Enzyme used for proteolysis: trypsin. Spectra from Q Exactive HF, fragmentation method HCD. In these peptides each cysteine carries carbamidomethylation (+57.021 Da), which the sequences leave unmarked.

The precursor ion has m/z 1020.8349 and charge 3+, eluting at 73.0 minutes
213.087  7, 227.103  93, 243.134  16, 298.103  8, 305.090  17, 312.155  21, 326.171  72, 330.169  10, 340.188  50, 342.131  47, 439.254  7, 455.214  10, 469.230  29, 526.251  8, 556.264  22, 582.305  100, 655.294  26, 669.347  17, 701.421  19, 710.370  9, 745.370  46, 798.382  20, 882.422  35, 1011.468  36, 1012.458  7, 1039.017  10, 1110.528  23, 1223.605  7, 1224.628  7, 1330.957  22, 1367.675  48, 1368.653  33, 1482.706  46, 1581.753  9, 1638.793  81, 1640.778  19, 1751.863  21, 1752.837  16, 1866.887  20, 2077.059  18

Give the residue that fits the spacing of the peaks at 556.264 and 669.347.
Between the peaks lies a gap of 113.083, matching leucine or isoleucine (L/I), for which the residue mass is 113.084.

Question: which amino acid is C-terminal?
That is arginine (R).

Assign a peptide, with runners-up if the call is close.
LTDPELEGEPIDIGVDGSLVEHYPYFR
Confidence: confident

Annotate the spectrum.
582.305 → y4
745.370 → y5
882.422 → y6
1011.468 → y7
1110.528 → y8
1223.605 → y9
1367.675 → y11
1482.706 → y12
1581.753 → y13
1638.793 → y14
1751.863 → y15
1866.887 → y16
2077.059 → y18
1039.017 → y18^2+
330.169 → b3
556.264 → b5
669.347 → b6
798.382 → b7
312.155 → b3-18
213.087 → internal-DP
227.103 → internal-PE
243.134 → internal-EL
326.171 → internal-PID
340.188 → internal-PEL
342.131 → internal-DPE
439.254 → internal-PIDI
455.214 → internal-DPEL
469.230 → internal-PELE
526.251 → internal-PELEG
655.294 → internal-PELEGE

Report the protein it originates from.
glucokinase (SMACR_01265, A0A8S8ZXR2), residues 627 to 653.

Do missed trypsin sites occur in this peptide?
Missed cleavages: none.

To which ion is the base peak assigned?
The signal at m/z 582.305 corresponds to y4, namely the last 4 residues (PYFR), charge 1+.

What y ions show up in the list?
y4, y5, y6, y7, y8, y9, y11, y12, y13, y14, y15, y16 and y18.